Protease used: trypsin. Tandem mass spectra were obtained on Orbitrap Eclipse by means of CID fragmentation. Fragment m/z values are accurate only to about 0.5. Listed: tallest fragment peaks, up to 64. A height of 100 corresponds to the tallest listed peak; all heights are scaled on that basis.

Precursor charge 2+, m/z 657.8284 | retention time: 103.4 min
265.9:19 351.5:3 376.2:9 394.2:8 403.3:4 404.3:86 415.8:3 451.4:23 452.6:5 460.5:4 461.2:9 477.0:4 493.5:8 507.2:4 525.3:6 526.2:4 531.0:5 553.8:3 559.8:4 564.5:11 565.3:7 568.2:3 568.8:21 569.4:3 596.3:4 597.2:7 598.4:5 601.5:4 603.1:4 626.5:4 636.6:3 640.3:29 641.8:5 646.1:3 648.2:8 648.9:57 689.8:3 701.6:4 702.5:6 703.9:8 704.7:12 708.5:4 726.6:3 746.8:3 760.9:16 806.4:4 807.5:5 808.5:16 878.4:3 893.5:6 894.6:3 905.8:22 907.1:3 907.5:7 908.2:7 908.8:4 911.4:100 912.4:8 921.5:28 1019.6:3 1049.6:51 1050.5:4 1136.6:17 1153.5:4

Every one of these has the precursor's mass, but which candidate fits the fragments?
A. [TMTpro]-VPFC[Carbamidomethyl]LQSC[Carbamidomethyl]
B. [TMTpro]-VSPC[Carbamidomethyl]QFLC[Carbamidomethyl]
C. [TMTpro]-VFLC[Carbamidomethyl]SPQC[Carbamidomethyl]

(A)

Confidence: 99%
Fragment assignments: {"y7": 911.4, "b1": 404.3, "precursor-18(2+)": 648.9, "b6": 1049.6, "b5": 921.5, "y2": 265.9, "b7": 1136.6, "b4": 808.5, "a1": 376.2, "y3": 394.2, "y7+i": 912.4, "y4": 507.2, "b6+i": 1050.5}